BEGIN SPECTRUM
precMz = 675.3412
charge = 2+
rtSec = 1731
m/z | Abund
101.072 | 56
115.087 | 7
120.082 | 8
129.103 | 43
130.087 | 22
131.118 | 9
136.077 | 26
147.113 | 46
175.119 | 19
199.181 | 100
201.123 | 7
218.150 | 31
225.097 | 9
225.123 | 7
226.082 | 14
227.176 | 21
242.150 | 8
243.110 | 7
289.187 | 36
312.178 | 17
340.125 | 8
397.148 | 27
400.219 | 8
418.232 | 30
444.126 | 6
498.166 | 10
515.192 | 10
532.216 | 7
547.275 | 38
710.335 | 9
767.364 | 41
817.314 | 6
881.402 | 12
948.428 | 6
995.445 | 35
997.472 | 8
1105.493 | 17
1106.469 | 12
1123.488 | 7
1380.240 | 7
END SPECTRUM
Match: LLQNNGYEEAAK, probability 99%
Molecular formula: C58H92N16O21; Matched intensity: 77%; Bond coverage: 10 of 11; Protein match: HAD hydrolase, family IA (HMPREF9195_01473, A0AA87NQE9); Order not shown by the fragments: none
Fragment matches: 101.07 is immonium Q; 129.10 is y1-18; 130.09 is y1-17; 136.08 is immonium Y; 147.11 is y1; 199.18 is a2; 201.12 is y2-17; 218.15 is y2; 227.18 is b2; 242.15 is int(LQ); 243.11 is int(QN); 289.19 is y3; 400.22 is y4-18; 418.23 is y4; 547.28 is y5; 710.34 is y6; 767.36 is y7; 881.40 is y8; 995.45 is y9; 1105.49 is y10-18; 1106.47 is y10-17; 1123.49 is y10

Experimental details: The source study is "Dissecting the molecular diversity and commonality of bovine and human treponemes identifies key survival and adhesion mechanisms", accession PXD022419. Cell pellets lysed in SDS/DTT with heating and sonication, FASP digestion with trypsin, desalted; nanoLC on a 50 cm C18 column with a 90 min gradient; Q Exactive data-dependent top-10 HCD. Recorded for this sample: material: cell pellet. Cleavage enzyme: trypsin. Spectrometer: Q Exactive.